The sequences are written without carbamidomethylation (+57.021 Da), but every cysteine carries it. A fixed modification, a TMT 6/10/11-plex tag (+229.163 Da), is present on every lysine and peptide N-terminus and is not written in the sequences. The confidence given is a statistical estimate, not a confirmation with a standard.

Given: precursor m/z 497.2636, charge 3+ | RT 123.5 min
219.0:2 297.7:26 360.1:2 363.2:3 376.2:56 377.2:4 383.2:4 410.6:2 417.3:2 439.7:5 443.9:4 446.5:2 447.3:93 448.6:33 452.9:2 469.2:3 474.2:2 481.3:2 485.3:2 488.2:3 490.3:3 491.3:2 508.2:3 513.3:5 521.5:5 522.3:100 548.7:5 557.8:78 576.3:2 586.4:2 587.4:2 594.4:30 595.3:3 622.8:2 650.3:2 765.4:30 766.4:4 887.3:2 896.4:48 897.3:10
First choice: SGFEDMFAK
ID confidence: 0.99
Chemical formula: C62[13C]8H106N12[15N]2O19S; Precursor mass error: +0.1 ppm; Bond coverage: 5 of 8
Peak assignments: 297.7 y3 2+ | 363.2 y4 2+ | 376.2 y1 | 377.2 y1 isotope | 383.2 b5 2+ | 439.7 b6-H2O 2+ | 447.3 y2 | 448.6 b6 2+ | 513.3 b7-H2O 2+ | 522.3 b7 2+ | 557.8 b8 2+ | 594.4 y3 | 595.3 y3 isotope | 650.3 b4 | 765.4 b5 | 766.4 b5 isotope | 896.4 b6 | 897.3 b6 isotope

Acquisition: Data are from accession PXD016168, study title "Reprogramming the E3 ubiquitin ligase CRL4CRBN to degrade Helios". The specimen is from Homo sapiens. Digestion: trypsin. Spectra were acquired by CID fragmentation; the instrument was Orbitrap Fusion Lumos. MS2 resolution: low (0.5 m/z tolerance).